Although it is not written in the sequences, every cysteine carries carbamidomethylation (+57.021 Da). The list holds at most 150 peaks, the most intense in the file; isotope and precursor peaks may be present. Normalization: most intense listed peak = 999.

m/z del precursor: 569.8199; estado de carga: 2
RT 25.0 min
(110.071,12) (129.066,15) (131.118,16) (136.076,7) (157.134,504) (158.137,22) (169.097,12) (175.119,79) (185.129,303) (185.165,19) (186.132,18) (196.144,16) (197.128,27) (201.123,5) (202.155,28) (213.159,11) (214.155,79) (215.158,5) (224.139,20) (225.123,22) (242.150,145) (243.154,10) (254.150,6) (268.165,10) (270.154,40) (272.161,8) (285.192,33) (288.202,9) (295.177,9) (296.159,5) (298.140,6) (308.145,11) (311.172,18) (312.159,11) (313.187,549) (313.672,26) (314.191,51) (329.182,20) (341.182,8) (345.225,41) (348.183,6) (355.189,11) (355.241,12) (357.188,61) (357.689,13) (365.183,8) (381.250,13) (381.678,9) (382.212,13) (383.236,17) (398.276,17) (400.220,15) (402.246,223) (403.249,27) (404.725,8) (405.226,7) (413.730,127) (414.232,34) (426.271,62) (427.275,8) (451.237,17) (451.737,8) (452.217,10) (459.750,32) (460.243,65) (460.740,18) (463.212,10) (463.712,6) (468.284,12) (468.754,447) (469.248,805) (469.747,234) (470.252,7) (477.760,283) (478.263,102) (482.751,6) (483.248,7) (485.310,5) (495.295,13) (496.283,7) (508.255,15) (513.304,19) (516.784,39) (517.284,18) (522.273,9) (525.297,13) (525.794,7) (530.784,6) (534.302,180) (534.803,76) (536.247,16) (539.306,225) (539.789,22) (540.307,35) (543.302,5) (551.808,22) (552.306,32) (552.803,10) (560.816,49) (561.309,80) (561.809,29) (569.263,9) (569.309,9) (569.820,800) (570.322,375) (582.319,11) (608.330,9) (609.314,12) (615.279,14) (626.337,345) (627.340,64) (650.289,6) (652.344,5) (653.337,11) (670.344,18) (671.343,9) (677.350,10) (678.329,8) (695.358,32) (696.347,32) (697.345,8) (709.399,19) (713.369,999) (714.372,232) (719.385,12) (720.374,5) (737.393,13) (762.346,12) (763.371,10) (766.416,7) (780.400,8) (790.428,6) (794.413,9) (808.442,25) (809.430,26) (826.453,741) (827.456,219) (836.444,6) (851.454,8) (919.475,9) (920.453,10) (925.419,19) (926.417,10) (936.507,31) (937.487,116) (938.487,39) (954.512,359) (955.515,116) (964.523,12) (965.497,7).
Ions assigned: 110.071 is Imm-H, 157.134 is a2, 158.137 is a2 isotope, 175.119 is y1, 185.129 is b2, 186.132 is b2 isotope, 201.123 is int(LS), 214.155 is int(LQ-CO), 215.158 is int(LQ-CO) isotope, 242.150 is int(LQ), 243.154 is int(LQ) isotope, 270.154 is y5 2+, 285.192 is a3, 288.202 is y2, 295.177 is b3-H2O, 296.159 is b3-NH3, 311.172 is int(QLS-H2O), 313.187 is b3, 313.672 is y6 2+, 314.191 is b3 isotope, 329.182 is int(QLS), 345.225 is y3, 348.183 is y7-H2O 2+, 357.188 is y7 2+, 357.689 is y7 2+ isotope, 398.276 is a4, 402.246 is y4, 403.249 is y4 isotope, 404.725 is y8-H2O 2+, 405.226 is y8-H2O 2+ isotope, 413.730 is y8 2+, 414.232 is y8 2+ isotope, 426.271 is b4, 427.275 is b4 isotope, 468.754 is y9-H2O 2+, 469.248 is y9-NH3 2+, 469.747 is y9-NH3 2+ isotope, 470.252 is y9-NH3 2+ 2nd isotope, 477.760 is y9 2+, 478.263 is y9 2+ isotope, 485.310 is a5, 495.295 is b5-H2O, 513.304 is b5, 525.297 is y10-H2O 2+, 525.794 is y10-H2O 2+ isotope, 534.302 is y10 2+, 534.803 is y10 2+ isotope, 539.306 is y5, 540.307 is y5 isotope, 560.816 is precursor-H2O 2+, 561.309 is precursor-NH3 2+, 561.809 is precursor-NH3 2+ isotope, 569.820 is precursor 2+, 570.322 is precursor 2+ isotope, 582.319 is b6-H2O, 608.330 is y6-H2O, 609.314 is y6-NH3, 626.337 is y6, 627.340 is y6 isotope, 695.358 is y7-H2O, 696.347 is y7-NH3, 697.345 is y7-NH3 isotope, 709.399 is a7, 713.369 is y7, 714.372 is y7 isotope, 719.385 is b7-H2O, 720.374 is b7-NH3, 737.393 is b7, 766.416 is a8, 794.413 is b8, 808.442 is y8-H2O, 809.430 is y8-NH3, 826.453 is y8, 827.456 is y8 isotope, 936.507 is y9-H2O, 937.487 is y9-NH3, 938.487 is y9-NH3 isotope, 954.512 is y9, 955.515 is y9 isotope, 964.523 is b10
Best hit: ALQLSSHGGLR (very strong, 99%)
Chemical formula: C48H83N17O15; Precursor error: -0.2 ppm; Matched intensity: 91%; Bond coverage: 10 of 10

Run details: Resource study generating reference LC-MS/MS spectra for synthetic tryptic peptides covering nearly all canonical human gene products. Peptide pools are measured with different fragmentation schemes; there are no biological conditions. Sample details: run type: standard. Fragmentation type: HCD. No biological sample was used; the peptides were synthesised.